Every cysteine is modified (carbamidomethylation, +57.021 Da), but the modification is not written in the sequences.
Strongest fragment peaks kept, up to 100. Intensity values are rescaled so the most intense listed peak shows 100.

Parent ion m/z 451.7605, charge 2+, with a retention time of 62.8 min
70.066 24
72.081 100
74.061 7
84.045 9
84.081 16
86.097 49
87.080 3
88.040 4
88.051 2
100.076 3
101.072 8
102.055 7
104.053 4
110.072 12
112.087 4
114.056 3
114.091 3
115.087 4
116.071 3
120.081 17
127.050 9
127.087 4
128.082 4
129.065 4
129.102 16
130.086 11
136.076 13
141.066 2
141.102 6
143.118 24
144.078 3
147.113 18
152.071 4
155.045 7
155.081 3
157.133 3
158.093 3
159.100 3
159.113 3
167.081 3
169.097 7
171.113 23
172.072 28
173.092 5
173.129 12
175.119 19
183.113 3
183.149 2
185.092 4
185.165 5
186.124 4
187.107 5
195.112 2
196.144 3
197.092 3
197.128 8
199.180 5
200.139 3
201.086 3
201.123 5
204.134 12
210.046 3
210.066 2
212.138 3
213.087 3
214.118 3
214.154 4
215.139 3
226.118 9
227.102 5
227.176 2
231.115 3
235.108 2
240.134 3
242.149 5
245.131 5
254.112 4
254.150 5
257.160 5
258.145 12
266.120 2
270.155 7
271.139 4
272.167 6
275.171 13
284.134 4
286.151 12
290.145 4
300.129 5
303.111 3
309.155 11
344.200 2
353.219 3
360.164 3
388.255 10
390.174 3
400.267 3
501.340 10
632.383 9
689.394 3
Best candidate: VNGMLLAGK
How sure: medium
Other contenders: GNVMLLQK (very low)
Another sequence also explains some of the peaks.
Fragment annotation (best match):
72.081  Imm-V
84.081  Imm-K-NH3
86.097  Imm-L/I
104.053  Imm-M
129.102  y1-H2O
130.086  y1-NH3
147.113  y1
186.124  a2
187.107  y2-NH3
197.092  b2-NH3
204.134  y2
214.118  b2
242.149  internal-LAG
254.112  b3-NH3
257.160  y3-H2O
258.145  y3-NH3
271.139  b3
275.171  y3
303.111  internal-NGM
388.255  y4
501.340  y5
632.383  y6
689.394  y7

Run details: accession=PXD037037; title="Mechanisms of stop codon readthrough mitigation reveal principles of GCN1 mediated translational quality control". The study's record names Caenorhabditis elegans and Homo sapiens. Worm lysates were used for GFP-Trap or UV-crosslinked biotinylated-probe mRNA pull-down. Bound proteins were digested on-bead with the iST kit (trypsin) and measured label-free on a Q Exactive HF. The protease used was trypsin. Spectra were recorded on Q Exactive HF using HCD fragmentation.